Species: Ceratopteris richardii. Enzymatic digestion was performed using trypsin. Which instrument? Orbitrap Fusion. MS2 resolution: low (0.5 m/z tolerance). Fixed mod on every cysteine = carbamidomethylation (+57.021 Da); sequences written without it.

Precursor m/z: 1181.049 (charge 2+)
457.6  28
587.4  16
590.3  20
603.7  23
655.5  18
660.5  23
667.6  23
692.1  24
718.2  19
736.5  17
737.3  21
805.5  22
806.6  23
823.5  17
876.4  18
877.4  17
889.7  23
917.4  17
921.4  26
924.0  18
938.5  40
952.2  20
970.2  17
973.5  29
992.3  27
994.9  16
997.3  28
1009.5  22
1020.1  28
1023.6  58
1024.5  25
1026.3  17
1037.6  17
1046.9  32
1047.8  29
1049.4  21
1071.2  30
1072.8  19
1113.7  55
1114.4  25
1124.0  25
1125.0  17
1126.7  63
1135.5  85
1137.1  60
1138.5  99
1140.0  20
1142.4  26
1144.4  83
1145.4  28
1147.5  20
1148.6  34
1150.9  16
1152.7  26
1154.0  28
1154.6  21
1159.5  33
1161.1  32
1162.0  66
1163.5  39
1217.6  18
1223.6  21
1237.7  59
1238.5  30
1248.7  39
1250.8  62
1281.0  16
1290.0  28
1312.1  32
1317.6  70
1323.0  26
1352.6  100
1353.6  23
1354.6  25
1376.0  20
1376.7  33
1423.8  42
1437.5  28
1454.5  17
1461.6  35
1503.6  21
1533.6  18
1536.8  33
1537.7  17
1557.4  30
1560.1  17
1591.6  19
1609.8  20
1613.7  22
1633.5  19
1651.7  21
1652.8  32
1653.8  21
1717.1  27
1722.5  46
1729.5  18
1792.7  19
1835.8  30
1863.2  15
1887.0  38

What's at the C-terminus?
Lysine, K.

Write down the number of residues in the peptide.
Its length is 22 residues.

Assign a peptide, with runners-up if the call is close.
DSSFTTADIADVDFAAMQLSQK
Posterior probability: 0.99

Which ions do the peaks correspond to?
805.5 [y7] | 876.4 [y8] | 938.5 [b9] | 1009.5 [b10] | 1023.6 [y9] | 1024.5 [y9 iso1] | 1138.5 [y10] | 1223.6 [b12] | 1237.7 [y11] | 1352.6 [y12] | 1353.6 [y12 iso1] | 1423.8 [y13] | 1536.8 [y14] | 1537.7 [y14 iso1] | 1609.8 [b16-H2O] | 1651.7 [y15] | 1887.0 [b18]

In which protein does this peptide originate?
Uncharacterized protein (KP509_12G059200, A0A8T2TSL6), residues 228 to 249.

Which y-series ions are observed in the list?
y7, y8, y9, y10, y11, y12, y13, y14 and y15.